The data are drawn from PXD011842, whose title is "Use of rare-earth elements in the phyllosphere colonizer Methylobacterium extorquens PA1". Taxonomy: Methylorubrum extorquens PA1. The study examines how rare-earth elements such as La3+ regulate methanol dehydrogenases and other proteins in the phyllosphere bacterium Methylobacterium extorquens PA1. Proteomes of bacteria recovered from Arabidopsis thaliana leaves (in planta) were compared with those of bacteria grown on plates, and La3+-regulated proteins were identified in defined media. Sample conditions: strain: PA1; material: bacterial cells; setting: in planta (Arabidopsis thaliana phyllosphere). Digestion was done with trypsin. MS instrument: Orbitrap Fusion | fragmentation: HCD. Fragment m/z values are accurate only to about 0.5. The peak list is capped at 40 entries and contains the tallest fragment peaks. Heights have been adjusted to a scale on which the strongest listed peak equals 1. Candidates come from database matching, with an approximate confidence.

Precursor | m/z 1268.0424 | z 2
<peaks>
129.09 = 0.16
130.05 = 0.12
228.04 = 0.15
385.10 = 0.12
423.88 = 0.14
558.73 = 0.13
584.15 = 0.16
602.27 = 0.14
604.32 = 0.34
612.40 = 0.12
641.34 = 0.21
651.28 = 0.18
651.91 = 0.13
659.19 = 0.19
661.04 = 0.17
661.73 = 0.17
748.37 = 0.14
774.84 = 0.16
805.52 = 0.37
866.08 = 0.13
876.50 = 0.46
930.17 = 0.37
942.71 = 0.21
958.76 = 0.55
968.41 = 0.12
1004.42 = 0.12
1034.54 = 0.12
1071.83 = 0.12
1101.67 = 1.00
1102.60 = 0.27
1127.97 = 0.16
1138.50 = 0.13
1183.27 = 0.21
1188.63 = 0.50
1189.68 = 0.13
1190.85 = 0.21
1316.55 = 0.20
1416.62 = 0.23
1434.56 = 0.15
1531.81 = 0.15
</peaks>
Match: SGTADSTGPN(+0.98)DAGSGASPGAAGSGPTSGDK (prob. 85%)
Modified residues: deamidation on N10; Calculated monoisotopic mass: 2534.0641 Da; Error: +2.4 ppm; Intensity explained: 63%; Cleavages seen: 9 of 29; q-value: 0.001
Ions assigned: 1101.67 -> y13 | 958.76 -> y23²⁺ | 1188.63 -> y14 | 876.50 -> y10 | 930.17 -> y22²⁺ | 805.52 -> y9 | 604.32 -> y6 | 1102.60 -> y13 isotope | 1416.62 -> b17-H2O | 1316.55 -> y16 | 659.19 -> y16²⁺ or b8-H2O | 129.09 -> y1-H2O | 228.04 -> b3-H2O | 1531.81 -> y19 or b18 | 1434.56 -> b17 | 602.27 -> b7-H2O | 748.37 -> y8 | 1189.68 -> y14 isotope | 1004.42 -> b11 or y12